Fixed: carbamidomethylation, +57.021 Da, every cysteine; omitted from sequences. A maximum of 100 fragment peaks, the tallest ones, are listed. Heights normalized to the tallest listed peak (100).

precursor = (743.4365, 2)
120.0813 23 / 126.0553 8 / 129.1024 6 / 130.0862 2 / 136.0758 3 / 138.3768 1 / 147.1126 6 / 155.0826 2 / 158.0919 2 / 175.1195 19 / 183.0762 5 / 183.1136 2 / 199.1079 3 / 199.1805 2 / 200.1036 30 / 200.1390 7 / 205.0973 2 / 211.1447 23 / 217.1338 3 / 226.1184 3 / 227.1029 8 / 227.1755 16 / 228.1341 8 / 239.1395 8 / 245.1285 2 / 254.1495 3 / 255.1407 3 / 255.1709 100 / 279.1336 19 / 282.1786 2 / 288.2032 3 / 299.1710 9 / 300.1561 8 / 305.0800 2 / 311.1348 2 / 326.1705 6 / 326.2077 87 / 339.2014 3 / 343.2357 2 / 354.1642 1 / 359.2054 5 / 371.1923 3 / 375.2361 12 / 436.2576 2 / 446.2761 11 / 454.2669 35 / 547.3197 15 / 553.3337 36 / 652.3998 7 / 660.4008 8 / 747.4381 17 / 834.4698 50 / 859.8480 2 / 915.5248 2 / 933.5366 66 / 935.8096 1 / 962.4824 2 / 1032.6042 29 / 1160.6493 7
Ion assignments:
* 158.0919 = y1-NH3
* 175.1195 = y1
* 200.1036 = int. AQ
* 200.1390 = int. QV-CO
* 227.1755 = a2
* 228.1341 = int. QV
* 255.1709 = b2
* 288.2032 = y2
* 299.1710 = int. AQV
* 326.2077 = b3
* 375.2361 = y3
* 436.2576 = b4-H2O
* 446.2761 = y4
* 454.2669 = b4
* 547.3197 = y5
* 553.3337 = b5
* 652.3998 = b6
* 660.4008 = y6
* 747.4381 = y7
* 834.4698 = y8
* 915.5248 = y9-H2O
* 933.5366 = y9
* 1032.6042 = y10
Match: (+27.99)-LIAQVVSSITASLR
How sure: fairly high
Chemical formula: C65H116N18O21 | Precursor mass error: +1.5 ppm | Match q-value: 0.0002 | Species: Sordaria macrospora | Neutral mass: 1484.858 Da | Stretches of unproven order: L1-I2

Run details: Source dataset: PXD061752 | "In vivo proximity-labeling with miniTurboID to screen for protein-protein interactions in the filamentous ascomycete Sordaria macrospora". Organism(s): Sordaria macrospora. Conditions of this sample: material: mycelium, biotin affinity-enriched proteins; medium: Biomalt maize medium. Cleavage enzyme: trypsin. Mass spectrometer used: Q Exactive HF. Charge deconvolution was applied to those fragments whose charge was readable.